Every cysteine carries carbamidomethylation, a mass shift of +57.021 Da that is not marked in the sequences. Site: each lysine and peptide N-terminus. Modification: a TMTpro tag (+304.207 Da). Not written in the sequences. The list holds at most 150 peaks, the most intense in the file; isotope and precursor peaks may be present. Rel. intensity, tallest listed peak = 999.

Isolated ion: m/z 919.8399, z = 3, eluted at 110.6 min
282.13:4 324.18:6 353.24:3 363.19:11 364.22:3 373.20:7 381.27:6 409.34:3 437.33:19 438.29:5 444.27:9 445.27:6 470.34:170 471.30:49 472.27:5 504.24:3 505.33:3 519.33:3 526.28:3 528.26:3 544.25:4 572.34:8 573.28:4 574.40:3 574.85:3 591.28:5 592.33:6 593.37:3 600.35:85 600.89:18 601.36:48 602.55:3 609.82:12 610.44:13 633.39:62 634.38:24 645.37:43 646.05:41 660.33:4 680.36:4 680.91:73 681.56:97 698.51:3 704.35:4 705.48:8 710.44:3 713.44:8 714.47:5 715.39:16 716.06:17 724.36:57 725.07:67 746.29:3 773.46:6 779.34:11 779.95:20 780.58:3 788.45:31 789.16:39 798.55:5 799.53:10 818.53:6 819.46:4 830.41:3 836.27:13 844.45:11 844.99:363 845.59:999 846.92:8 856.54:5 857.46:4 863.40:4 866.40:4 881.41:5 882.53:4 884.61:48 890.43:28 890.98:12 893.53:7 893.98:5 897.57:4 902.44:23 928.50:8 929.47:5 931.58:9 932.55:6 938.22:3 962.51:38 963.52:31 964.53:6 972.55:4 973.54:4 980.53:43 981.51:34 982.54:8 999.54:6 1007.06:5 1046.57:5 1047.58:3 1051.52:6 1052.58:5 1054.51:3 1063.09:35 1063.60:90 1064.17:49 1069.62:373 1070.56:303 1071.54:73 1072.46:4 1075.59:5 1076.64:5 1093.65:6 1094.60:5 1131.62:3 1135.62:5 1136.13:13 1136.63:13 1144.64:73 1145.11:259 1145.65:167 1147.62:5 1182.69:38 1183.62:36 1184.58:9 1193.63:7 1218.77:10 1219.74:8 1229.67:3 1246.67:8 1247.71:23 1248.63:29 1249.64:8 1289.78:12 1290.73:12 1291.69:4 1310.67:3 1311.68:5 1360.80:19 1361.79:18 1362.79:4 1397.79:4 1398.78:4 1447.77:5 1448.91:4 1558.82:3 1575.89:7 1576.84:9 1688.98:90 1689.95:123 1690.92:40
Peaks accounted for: y5 = 470.34; y5 isotope = 471.30; y6 = 633.39; y6 isotope = 634.38; b11 2+ = 724.36; b12 2+ = 788.45; b13 2+ = 844.99; b14-H2O 2+ = 884.61; b17 2+ = 1063.09; y10 = 1069.62; y10 isotope = 1070.56; b18 2+ = 1145.11; y11 = 1182.69; b13 = 1688.98
Top hit: TLWLLDTAAASQLPPELYPPSVA
Match probability: 0.90
Modified residues: only the fixed ones | Molecular formula: C123[13C]7H202N26[15N]2O37 | Error: +0.6 ppm | Intensity explained: 38% | Bonds covered: 5 of 22 | Protein match: 6-phosphogluconolactonase (pgl, A0A291Q556) | Order taken from the database: T1-S11, P14-L17, P19-A23

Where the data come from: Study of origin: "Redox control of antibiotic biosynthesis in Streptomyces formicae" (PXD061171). Source organism: Streptomyces formicae. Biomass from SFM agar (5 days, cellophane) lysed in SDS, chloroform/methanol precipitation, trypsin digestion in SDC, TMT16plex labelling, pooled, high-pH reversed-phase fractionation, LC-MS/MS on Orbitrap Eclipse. Sample details: material: whole-cell biomass; medium: SFM agar; time: 5 days growth. For digestion, trypsin was used. The peptide ions were fragmented by CID; the mass spectrometer was Orbitrap Eclipse. MS2 resolution: low (0.5 m/z tolerance).